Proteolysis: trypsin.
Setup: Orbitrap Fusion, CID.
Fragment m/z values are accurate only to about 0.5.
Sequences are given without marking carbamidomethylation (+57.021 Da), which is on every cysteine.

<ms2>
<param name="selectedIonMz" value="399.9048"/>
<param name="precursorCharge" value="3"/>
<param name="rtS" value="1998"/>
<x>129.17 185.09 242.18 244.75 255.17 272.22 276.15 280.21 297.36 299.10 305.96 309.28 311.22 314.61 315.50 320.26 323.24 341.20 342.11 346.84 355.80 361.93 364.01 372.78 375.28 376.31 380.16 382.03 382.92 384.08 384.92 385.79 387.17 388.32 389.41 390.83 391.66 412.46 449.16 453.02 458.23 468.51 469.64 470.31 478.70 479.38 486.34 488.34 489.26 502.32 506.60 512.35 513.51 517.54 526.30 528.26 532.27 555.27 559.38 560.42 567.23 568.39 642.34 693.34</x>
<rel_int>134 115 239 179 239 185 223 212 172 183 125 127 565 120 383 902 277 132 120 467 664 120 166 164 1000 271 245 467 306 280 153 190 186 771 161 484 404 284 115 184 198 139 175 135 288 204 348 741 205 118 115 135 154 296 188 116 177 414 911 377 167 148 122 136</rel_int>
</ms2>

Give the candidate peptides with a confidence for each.
1) KIPDGQALVEK, probability 0.99

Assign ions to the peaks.
129.17 -> y1-H2O, 242.18 -> b2, 276.15 -> y2, 280.21 -> y5(2+), 311.22 -> a3, 320.26 -> b6(2+), 355.80 -> b7(2+), 372.78 -> y7(2+), 375.28 -> y3, 376.31 -> y3 isotope, 412.46 -> b8(2+), 478.70 -> y9(2+), 488.34 -> y4, 489.26 -> y4 isotope, 526.30 -> b10(2+) or y10-H2O(2+), 559.38 -> y5, 560.42 -> y5 isotope